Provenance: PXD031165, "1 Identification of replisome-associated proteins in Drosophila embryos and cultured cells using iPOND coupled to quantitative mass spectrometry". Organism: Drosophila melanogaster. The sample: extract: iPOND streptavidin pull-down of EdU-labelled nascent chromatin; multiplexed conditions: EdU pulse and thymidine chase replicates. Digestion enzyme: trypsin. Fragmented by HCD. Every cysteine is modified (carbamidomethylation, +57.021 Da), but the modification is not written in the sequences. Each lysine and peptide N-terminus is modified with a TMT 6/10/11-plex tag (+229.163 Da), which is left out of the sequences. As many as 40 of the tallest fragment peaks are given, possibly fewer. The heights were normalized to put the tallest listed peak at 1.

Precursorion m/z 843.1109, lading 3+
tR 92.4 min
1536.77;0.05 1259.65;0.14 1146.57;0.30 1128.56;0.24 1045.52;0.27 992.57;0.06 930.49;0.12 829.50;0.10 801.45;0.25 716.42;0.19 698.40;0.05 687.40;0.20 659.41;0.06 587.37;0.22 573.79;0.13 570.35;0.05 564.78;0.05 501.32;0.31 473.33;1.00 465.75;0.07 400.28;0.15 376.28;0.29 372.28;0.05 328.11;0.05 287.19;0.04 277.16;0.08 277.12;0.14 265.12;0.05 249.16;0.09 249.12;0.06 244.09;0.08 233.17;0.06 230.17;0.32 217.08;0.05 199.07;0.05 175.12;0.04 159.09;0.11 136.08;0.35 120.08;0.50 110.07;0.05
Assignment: GITWNEDTLFEYLENPK
Conf.: very strong, 99%
Alternative assignments: none
Calculated mass: 2526.3048 Da
Error: +2.4 ppm
Explained intensity: 89%
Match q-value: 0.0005
Species: Drosophila melanogaster
Neutral mass: 2526.311 Da
Residues the ladder does not order: F10-E11
Peak annotations: Imm-F = 120.08 | Imm-Y = 136.08 | Imm-W = 159.09 | internal DT-H2O = 199.07 | internal DT = 217.08 | whole tag = 230.17 | internal NE = 244.09 | internal FE-CO = 249.12 | internal FE = 277.12 | b1+ = 287.19 | a2+ = 372.28 | y1+ = 376.28 | b2+ = 400.28 | y2+ = 473.33 | b3+ = 501.32 | y3-NH3+ = 570.35 | y3+ = 587.37 | a4+ = 659.41 | b4+ = 687.40 | y4-H2O+ = 698.40 | y4+ = 716.42 | b5+ = 801.45 | y5+ = 829.50 | b6+ = 930.49 | y6+ = 992.57 | b7+ = 1045.52 | b8-H2O+ = 1128.56 | b8+ = 1146.57 | b9+ = 1259.65